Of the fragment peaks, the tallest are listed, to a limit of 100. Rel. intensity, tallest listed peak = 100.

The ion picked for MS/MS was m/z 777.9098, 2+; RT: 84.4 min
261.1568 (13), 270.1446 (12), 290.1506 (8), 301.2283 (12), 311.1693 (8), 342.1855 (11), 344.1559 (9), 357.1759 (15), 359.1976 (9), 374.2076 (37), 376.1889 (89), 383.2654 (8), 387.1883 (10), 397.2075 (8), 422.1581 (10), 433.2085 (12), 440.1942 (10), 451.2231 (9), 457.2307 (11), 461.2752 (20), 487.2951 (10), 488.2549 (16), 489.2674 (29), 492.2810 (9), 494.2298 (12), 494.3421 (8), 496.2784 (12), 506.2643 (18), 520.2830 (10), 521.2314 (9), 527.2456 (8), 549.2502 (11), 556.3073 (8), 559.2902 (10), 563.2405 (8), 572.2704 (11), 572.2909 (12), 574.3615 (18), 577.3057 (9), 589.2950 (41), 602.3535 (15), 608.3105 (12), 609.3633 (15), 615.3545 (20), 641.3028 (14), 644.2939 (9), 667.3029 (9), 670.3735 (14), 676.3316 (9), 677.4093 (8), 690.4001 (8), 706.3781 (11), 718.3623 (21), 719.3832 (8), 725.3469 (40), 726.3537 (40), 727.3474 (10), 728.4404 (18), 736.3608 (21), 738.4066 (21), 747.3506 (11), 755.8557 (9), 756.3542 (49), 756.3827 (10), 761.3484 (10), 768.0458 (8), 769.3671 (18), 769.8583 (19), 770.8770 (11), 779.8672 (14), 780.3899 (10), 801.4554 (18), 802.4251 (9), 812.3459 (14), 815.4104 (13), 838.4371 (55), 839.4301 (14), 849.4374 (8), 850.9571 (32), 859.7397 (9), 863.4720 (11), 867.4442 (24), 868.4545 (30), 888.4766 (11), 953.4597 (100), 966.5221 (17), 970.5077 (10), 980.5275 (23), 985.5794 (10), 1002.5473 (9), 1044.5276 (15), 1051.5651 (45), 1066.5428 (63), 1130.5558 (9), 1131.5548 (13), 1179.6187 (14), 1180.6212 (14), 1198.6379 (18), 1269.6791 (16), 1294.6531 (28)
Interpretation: LFDLIDINDSVYK, 99%
Mods: none
Monoisotopic mass: 1553.7977 Da
Intensity explained: 30%
Bonds covered: 7 of 12
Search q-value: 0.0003
Explained peaks:
b2	261.1568
b3	376.1889
internal DLID	457.2307
a4	461.2752
b4	489.2674
y4	496.2784
a5	574.3615
b5	602.3535
y6	725.3469
y7	838.4371
y8	953.4597
y9	1066.5428
y10	1179.6187
y10+i	1180.6212
y11	1294.6531

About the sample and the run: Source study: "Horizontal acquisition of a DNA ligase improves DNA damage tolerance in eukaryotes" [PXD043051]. The biological material was derived from Adineta vaga. Recorded for this sample: material: whole animal soluble protein extract. Protease: trypsin. Measurements were performed with timsTOF Pro as the instrument.